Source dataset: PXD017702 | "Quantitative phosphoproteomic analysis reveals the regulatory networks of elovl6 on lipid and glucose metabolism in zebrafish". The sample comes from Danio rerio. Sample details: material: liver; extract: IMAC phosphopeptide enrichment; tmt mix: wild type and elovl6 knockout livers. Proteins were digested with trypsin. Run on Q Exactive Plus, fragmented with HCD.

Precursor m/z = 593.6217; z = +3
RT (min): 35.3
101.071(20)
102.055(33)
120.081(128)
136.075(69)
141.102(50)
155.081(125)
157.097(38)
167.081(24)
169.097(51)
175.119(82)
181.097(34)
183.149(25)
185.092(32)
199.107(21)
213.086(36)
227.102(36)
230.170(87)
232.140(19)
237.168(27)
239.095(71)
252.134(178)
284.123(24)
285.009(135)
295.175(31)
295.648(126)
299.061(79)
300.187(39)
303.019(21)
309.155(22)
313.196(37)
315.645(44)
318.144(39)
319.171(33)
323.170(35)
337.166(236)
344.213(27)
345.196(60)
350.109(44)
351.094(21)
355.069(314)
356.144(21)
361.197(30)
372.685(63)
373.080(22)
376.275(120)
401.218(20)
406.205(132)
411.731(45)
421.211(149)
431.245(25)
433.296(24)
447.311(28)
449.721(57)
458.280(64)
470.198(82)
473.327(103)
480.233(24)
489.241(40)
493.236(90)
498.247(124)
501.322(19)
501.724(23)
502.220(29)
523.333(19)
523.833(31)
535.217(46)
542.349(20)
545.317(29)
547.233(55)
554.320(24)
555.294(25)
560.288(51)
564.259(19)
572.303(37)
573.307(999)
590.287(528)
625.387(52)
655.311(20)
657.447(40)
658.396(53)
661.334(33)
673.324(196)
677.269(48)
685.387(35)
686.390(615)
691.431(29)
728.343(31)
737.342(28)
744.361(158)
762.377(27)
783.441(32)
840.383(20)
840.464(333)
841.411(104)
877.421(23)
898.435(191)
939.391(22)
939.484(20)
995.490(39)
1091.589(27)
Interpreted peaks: PA-CO internal (141.102), PG internal (155.081), PS-CO internal (157.097), PS-H2O internal (167.081), PA internal (169.097), y1 (175.119), PS internal (185.092), cleaved tag (230.170), y2 (232.140), PGP internal (252.134), y6++ (295.648), y3 (319.171), PGPA internal (323.170), y7-H3PO4++ (337.166), b1 (345.196), PAT[+79.9663] internal (350.109), y8-H3PO4++ (372.685), y4 (406.205), y9-H3PO4++ (421.211), y10-H3PO4++ (449.721), b2 (458.280), y9++ (470.198), y5 (493.236), y11-H3PO4++ (498.247), a3 (545.317), y11++ (547.233), b3-H2O (555.294), b3 (573.307), y6 (590.287), a4 (658.396), y7-H3PO4 (673.324), b4 (686.390), y8-H3PO4 (744.361), b5 (783.441), b6 (840.464), y9-H3PO4 (841.411), y10-H3PO4 (898.435), y9 (939.391), y11-H3PO4 (995.490), b9-H3PO4 (1091.589)
Proposed peptide: [+229.1629]-DLDLPGPAT[+79.9663]PSSSGR (0.99)
Modified residues: a TMT 6/10/11-plex tag on the N-terminus and phosphorylation on T9 | Formula: C69[13C]4H121N19[15N]O29P | Monoisotopic mass: 1777.8450 Da | Mass error: -1.0 ppm | Backbone bonds with an ion: 12 of 14 | Source protein: Brahma protein-like protein 1 (smarca4a, Q7ZSY3)